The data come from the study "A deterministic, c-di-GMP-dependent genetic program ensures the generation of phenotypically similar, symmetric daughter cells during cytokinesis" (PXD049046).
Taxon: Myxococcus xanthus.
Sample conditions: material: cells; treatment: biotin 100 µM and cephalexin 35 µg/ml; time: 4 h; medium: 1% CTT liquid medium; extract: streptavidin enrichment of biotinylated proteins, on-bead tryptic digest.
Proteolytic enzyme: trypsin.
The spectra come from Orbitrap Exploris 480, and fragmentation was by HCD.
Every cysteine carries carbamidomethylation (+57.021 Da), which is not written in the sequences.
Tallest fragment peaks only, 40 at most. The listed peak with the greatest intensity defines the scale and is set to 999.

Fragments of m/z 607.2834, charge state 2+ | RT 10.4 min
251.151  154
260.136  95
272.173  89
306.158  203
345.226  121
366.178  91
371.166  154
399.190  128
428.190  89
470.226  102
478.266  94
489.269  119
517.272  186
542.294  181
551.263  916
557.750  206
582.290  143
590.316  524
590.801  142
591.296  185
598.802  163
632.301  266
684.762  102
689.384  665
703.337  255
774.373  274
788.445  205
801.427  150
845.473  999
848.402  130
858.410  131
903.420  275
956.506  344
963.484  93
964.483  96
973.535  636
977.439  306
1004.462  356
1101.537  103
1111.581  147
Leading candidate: VHEEVADMQR
Assignment confidence: probable, 90%
Modifications: none | Calculated mass: 1212.5557 Da | Explained intensity: 8% | Cleavages seen: 3 of 9 | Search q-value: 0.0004
Explained peaks: 366.178 -> b3+, 557.750 -> y9++, 848.402 -> y7+, 977.439 -> y8+